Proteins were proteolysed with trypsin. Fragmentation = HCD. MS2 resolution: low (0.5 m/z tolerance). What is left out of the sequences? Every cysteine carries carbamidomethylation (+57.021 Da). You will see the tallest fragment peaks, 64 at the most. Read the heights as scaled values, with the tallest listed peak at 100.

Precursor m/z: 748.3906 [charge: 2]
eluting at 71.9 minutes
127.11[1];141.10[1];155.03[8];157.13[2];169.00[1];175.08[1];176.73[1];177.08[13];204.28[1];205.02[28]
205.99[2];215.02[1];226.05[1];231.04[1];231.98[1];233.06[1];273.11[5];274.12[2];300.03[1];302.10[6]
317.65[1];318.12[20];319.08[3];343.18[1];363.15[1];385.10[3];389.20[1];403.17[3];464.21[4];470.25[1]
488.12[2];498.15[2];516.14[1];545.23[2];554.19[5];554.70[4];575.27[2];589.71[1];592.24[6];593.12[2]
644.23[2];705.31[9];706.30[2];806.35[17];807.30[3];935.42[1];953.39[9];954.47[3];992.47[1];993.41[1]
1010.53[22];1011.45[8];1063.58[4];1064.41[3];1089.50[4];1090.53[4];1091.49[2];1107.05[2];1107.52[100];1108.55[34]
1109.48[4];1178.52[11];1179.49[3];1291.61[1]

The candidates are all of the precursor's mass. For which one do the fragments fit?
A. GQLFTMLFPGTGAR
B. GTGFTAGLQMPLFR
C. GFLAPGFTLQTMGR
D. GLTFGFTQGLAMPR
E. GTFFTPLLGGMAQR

C fits best.

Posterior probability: 0.99
Assigned peaks:
mz,ion
175.08,y1
177.08,a2
205.02,b2
318.12,b3
363.15,y3
464.21,y4
554.19,y10^2
592.24,y5
593.12,y5 13C
705.31,y6
706.30,y6 13C
806.35,y7
807.30,y7 13C
953.39,y8
954.47,y8 13C
1010.53,y9
1011.45,y9 13C
1089.50,y10-H2O
1090.53,y10-NH3
1091.49,y10-NH3 13C
1107.52,y10
1108.55,y10 13C
1178.52,y11
1179.49,y11 13C